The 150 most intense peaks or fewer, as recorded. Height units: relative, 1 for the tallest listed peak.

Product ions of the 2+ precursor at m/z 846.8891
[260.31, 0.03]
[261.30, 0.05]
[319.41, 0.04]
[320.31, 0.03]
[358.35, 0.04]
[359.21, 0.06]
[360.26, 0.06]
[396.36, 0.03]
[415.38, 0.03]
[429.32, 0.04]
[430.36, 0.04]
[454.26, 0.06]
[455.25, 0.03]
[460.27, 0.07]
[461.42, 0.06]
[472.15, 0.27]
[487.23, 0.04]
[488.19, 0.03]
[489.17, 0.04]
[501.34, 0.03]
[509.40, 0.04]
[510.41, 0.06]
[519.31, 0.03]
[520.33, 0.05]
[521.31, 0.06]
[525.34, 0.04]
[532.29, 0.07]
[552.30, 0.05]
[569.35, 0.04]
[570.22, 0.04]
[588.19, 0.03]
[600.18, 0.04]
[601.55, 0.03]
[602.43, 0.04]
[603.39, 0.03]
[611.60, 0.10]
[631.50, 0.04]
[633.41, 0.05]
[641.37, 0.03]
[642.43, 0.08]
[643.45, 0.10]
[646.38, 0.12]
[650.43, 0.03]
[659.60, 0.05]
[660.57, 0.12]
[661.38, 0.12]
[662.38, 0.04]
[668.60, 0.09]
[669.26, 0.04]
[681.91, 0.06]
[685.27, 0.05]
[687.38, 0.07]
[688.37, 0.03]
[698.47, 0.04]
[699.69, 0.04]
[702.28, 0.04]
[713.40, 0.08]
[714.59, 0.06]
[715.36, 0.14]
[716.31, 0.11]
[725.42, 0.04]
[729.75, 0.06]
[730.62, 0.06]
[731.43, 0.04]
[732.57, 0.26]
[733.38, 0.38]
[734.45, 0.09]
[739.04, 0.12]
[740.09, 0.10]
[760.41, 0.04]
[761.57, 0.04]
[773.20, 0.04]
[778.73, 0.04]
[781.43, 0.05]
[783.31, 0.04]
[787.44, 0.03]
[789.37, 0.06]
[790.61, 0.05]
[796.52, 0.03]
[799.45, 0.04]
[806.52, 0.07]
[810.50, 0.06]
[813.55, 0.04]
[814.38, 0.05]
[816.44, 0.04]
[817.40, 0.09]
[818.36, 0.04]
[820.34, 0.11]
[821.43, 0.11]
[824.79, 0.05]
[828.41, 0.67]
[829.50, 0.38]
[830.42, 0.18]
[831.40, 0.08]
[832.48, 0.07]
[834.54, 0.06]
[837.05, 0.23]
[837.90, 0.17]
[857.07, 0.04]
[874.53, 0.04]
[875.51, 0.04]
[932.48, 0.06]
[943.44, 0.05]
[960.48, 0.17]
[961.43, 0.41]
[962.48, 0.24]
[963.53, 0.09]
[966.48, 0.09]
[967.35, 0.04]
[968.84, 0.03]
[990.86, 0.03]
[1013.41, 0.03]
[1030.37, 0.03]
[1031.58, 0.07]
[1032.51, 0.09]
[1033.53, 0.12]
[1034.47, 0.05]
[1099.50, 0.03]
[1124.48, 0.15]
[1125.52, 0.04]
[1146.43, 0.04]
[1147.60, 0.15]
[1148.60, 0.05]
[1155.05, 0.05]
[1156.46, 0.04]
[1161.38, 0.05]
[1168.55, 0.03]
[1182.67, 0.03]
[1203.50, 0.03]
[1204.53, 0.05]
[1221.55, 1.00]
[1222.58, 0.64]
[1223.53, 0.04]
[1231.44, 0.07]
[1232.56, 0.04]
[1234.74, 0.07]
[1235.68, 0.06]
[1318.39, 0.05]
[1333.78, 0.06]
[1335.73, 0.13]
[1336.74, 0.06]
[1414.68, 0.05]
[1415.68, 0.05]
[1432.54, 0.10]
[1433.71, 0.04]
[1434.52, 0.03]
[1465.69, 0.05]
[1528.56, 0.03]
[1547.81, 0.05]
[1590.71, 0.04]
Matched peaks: 261.30 -> y2 +NK, 360.26 -> y3 +V, 532.29 -> y5 +GD, 646.38 -> y6 +N, 733.38 -> y7 +S, 961.43 -> y9 +ID, 1124.48 -> y10 +Y, 1221.55 -> y11 +P, 611.60 -> y11 2+, 1335.73 -> y12 +N, 668.60 -> y12 2+, 472.15 -> b4, 569.35 -> b5 +P, 732.57 -> b6 +Y, 960.48 -> b8 +ID, 1432.54 -> b13, 454.26 -> b4-H2O, 552.30 -> b5-NH3, 715.36 -> b6-NH3, 828.41 -> b7-NH3, 1414.68 -> b13-H2O, 1415.68 -> b13-NH3, 817.40 -> a7, 734.45 -> y7 iso1, 829.50 -> b7-NH3 iso1, 962.48 -> y9 iso1, 1125.52 -> y10 iso1, 1222.58 -> y11 iso1, 1336.74 -> y12 iso1, 1433.71 -> b13 iso1
Leading candidate: LDENPYIDSNGDVNK
Conf.: 99%
PTMs: none | Mass error: -0.1 ppm | Bonds covered: 9 of 14 | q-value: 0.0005 | Order taken from the database: L1-E3, I7-D8, G11-D12, N14-K15

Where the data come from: Species listed for the study: Bathymodiolus thermophilus and Bathymodiolus azoricus. Recorded for this sample: material: gill tissue. The digest was prepared with trypsin. Fragment masses are of low resolution, good to about 0.5 m/z.